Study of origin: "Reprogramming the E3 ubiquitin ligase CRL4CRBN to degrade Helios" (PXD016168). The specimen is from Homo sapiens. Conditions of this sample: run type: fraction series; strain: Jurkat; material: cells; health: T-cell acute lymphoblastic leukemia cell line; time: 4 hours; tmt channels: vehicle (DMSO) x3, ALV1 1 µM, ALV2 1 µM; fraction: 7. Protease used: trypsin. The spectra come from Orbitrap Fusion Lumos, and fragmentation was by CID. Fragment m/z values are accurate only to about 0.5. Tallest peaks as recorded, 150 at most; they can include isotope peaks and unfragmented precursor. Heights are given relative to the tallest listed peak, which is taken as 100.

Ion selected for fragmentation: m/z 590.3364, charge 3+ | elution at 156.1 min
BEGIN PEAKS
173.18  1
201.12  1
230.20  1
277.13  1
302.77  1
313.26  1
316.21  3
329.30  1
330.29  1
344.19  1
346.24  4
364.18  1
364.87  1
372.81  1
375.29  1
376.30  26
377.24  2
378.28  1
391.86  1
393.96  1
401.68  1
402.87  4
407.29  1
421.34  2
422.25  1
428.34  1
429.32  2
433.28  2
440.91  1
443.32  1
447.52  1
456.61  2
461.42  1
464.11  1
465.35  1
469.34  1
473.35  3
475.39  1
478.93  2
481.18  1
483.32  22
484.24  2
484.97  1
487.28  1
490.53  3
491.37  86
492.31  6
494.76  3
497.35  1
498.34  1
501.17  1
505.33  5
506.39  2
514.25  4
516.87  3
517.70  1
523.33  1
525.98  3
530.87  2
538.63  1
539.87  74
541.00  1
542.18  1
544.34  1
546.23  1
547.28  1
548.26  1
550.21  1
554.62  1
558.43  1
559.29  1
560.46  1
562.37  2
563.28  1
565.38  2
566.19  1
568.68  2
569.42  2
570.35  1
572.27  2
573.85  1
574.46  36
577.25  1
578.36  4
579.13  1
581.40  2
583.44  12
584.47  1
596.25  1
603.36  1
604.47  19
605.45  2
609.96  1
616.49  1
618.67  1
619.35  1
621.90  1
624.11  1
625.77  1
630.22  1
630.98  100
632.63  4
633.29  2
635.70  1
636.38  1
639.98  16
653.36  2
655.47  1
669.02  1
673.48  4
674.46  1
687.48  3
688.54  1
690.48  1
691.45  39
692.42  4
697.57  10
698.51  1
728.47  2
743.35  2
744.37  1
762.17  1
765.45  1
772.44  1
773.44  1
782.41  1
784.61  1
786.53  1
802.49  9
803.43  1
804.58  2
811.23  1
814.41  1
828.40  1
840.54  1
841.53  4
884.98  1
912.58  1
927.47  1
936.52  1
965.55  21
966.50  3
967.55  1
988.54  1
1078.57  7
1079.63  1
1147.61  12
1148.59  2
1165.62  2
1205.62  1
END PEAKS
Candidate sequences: {"[TMT6plex]-VVC[Carbamidomethyl]VDYISLDK[TMT6plex]": "very strong"}
Mods: a TMT 6/10/11-plex tag on the N-terminus, carbamidomethylation on C3 and a TMT 6/10/11-plex tag on K11; Formula: C74[13C]8H135N15[15N]2O23S; Precursor error: +1.5 ppm; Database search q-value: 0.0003; Source protein: AT-rich interactive domain-containing protein 4B (ARID4B, Q4LE39); Taxon: Homo sapiens; Neutral mass: 1767.987 Da; Residues the ladder does not order: V1-V4
Ions assigned: 376.30 = y(1) +K[TMT6plex] | 491.37 = y(2) +D | 604.47 = y(3) +L | 691.45 = y(4) +S | 346.24 = y(4) 2+ | 804.58 = y(5) +I | 402.87 = y(5) 2+ | 687.48 = b(4) | 802.49 = b(5) +D | 965.55 = b(6) +Y | 483.32 = b(6) 2+ | 1078.57 = b(7) +I | 539.87 = b(7) 2+ | 583.44 = b(8) 2+ +S | 639.98 = b(9) 2+ +L | 697.57 = b(10) 2+ +D | 473.35 = y(2)-H2O | 673.48 = y(4)-H2O | 530.87 = b(7)-H2O 2+ | 1147.61 = b(8)-H2O | 574.46 = b(8)-H2O 2+ | 630.98 = b(9)-H2O 2+ | 377.24 = y(1) 13C | 492.31 = y(2) 13C | 605.45 = y(3) 13C | 674.46 = y(4)-H2O 13C | 688.54 = b(4) 13C | 692.42 = y(4) 13C | 803.43 = b(5) 13C | 966.50 = b(6) 13C | 1079.63 = b(7) 13C | 1148.59 = b(8)-H2O 13C